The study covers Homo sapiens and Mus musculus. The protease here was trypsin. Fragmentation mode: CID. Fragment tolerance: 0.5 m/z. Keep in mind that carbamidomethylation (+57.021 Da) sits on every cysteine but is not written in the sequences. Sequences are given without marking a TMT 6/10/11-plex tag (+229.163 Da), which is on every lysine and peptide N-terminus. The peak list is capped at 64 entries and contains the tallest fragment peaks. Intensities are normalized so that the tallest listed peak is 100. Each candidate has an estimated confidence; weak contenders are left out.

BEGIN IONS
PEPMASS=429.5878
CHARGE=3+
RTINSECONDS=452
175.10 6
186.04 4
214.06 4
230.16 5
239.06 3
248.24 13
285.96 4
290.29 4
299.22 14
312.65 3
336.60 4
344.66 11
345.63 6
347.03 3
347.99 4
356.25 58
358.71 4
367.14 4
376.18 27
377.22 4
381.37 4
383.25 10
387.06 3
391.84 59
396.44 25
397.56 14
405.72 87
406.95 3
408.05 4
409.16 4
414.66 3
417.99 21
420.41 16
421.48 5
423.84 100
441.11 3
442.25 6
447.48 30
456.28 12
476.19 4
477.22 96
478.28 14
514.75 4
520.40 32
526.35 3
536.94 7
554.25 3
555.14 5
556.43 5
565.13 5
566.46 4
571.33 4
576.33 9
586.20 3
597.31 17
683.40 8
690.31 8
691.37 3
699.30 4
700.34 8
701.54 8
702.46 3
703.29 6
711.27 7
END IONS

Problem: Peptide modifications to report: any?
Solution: No modifications to list.

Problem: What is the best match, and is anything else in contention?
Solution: HTENVTK, probability 95%

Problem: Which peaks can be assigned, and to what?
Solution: b3++ at 299.22, b4++ at 356.25, b1 at 367.14, y1 at 376.18, y1 M+1 at 377.22, b5++ at 405.72, prec-H2O+++ at 423.84, b6++ at 456.28, y2 at 477.22, y2 M+1 at 478.28, y3 at 576.33, b3 at 597.31, y4 at 690.31, y4 M+1 at 691.37, b4 at 711.27